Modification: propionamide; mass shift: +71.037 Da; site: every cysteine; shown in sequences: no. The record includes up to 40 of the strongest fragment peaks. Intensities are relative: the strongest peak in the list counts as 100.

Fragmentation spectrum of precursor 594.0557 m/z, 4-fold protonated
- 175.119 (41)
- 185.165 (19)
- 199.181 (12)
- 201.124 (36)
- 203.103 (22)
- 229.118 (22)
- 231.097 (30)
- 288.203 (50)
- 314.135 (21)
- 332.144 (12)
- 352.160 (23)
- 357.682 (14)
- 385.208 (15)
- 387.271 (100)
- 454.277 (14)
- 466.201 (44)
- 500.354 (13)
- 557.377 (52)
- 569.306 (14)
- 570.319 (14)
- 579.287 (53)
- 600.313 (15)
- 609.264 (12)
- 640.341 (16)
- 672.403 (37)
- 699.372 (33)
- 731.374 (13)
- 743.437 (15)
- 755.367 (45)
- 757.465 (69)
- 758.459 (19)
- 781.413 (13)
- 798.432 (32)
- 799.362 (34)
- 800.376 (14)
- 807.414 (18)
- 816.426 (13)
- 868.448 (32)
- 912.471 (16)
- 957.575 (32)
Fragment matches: 175.119 [y1], 288.203 [y2], 352.160 [b3], 385.208 [internal DGLV], 387.271 [y3], 466.201 [b4], 500.354 [y4], 557.377 [y5], 579.287 [b5], 600.313 [y11++], 672.403 [y6], 731.374 [y13++], 743.437 [y7], 799.362 [b7], 807.414 [y15-H2O++], 816.426 [y15++]
Best match: DVHNIYGLYVHM(ox)ATADGLVLR
P(correct): 0.99
Could also be: none
Error: -0.4 ppm; Share of listed intensity explained: 49%; Bond coverage: 14 of 20; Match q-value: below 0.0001; Protein: Neutral alpha-glucosidase AB (GANAB, F1N6Y1); Location: 592-612; Taxon: Bos taurus; Measured neutral mass: 2372.194 Da

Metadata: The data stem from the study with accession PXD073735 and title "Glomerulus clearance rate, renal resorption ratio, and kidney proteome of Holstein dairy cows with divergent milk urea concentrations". Sample source (organism): Bos taurus. Sample details: strain: German Holstein; material: kidney cortex and medulla; medium: total mixed ration, 15% crude protein. Digestion: trypsin. Spectrometer: Q Exactive HF.